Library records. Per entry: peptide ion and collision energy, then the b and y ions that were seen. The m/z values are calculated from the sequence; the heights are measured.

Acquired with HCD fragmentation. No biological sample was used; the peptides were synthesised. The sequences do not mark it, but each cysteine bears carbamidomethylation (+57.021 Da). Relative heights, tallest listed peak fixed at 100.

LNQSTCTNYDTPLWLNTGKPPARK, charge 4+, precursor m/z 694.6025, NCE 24
147.11 1 y1
228.13 9 b2
284.68 2 y5++
356.19 8 b3
443.22 4 b4
471.30 1 y4
484.79 2 y9++
493.29 43 y13+++
526.98 10 y14+++
541.33 5 y10++
544.27 4 b5
568.36 12 y5
619.67 2 y16+++
634.37 19 y11++
657.69 1 y17+++
704.30 5 b6
739.44 100 y13++
744.71 4 y19+++
753.47 2 y7
778.40 2 y20+++
789.96 29 y14++
805.35 2 b7
807.41 2 y21+++
847.47 41 y15++
850.09 2 y22+++
919.39 9 b8
929.00 17 y16++
968.56 1 y9
986.03 6 y17++
1036.55 2 y18++
1081.65 1 y10
1082.46 2 b9
1197.48 3 b10
1267.73 1 y11
1298.53 2 b11

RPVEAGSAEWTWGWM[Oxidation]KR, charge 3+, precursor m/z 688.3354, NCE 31
175.12 23 y1
254.16 2 b2
277.16 2 b5++
303.21 6 y2
318.67 3 y4++
347.18 7 y5++
349.19 3 b7++
353.23 2 b3
384.70 4 b8++
440.22 27 y6++
449.22 8 b9++
450.25 7 y3
482.27 5 b4
490.74 18 y7++
542.26 8 b10++
553.31 2 b5
583.78 16 y8++
592.79 8 b11++
610.33 7 b6
636.33 14 y4
648.30 3 y9++
693.35 64 y5
697.36 17 b7
727.34 2 y11++
768.40 32 b8
879.43 52 y6
897.44 100 b9
953.95 3 y16++
980.48 30 y7
1083.52 16 b10
1166.56 17 y8
1184.57 16 b11
1370.65 2 b12

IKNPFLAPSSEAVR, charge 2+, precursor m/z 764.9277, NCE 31
175.12 6 y1
242.19 29 b2
345.22 3 y3
356.23 43 b3
373.20 2 y7++
474.27 1 y4
587.32 11 y11++
600.35 3 b5
628.34 5 b12++
644.34 8 y12++
648.33 2 y6
708.39 9 y13++
713.43 5 b6
745.38 72 y7
784.47 6 b7
816.42 56 y8
929.51 29 y9
1076.57 11 y10
1173.63 100 y11
1287.67 31 y12

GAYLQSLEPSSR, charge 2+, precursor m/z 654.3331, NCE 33
175.12 10 y1
262.15 2 y2
292.13 65 b3
349.18 3 y3
405.21 13 b4
446.24 87 y4
575.28 33 y5
620.30 2 b6
688.36 30 y6
775.39 100 y7
903.45 75 y8
1016.54 23 y9
1179.60 2 y10

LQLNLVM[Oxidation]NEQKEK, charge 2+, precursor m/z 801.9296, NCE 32
147.11 10 y1
242.15 100 b2
276.16 11 y2
355.23 16 b3
404.25 9 y3
469.28 15 b4
532.31 9 y4
567.79 4 y9++
582.36 8 b5
624.82 8 y10++
661.35 5 y5
681.36 23 y11++
728.88 4 b12++
745.39 9 y12++
775.39 20 y6
922.43 24 y7
1021.50 34 y8
1134.58 15 y9
1248.63 24 y10
1327.70 5 b11
1361.71 29 y11

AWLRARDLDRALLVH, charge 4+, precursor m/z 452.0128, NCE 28
156.08 100 y1
184.62 1 y3++
241.16 1 y4++
255.15 5 y2
258.12 7 b2
354.73 14 y6++
368.23 4 y3
377.73 4 b6++
403.24 1 y10+++
412.24 1 y7++
418.57 11 b10+++
426.91 2 y11+++
435.24 11 b7++
442.25 1 b11+++
468.78 5 y8++
478.95 1 y12+++
479.94 7 b12+++
481.31 1 y4
516.64 3 y13+++
517.64 31 b13+++
526.30 1 y9++
549.30 10 b9++
550.66 66 b14+++
552.35 1 y5
578.67 1 y14+++
639.87 1 y11++
719.41 1 b12++
754.45 1 b6
775.95 8 b13++

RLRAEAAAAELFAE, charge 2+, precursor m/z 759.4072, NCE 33
148.06 7 y1
219.10 10 y2
270.19 1 b2
366.17 5 y3
384.73 2 b7++
420.25 6 b8++
426.29 2 b3
455.76 10 b9++
479.25 1 y4
497.33 1 b4
520.29 100 b10++
576.83 65 b11++
626.37 3 b5
650.36 55 b12++
685.88 29 b13++
697.41 1 b6
768.45 1 b7
839.48 1 b8
910.52 2 b9
1039.56 6 b10
1152.65 5 b11
1248.62 1 y12
1299.72 1 b12
1361.71 1 y13